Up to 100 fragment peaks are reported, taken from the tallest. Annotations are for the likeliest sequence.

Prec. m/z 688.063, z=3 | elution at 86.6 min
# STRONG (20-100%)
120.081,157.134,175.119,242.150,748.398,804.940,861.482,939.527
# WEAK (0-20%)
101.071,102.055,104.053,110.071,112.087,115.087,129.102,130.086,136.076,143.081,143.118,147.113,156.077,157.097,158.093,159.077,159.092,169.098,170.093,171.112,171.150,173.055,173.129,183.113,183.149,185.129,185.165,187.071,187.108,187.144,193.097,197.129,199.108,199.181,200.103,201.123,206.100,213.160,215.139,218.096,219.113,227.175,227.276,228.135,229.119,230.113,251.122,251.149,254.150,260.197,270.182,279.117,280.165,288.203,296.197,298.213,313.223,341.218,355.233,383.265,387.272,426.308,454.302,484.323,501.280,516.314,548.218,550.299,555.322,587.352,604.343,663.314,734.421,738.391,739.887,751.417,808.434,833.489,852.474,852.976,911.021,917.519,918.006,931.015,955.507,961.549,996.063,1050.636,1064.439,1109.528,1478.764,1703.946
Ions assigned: none made
Assignment: none found

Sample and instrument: Proteolysis was carried out with trypsin. Acquired with HCD fragmentation.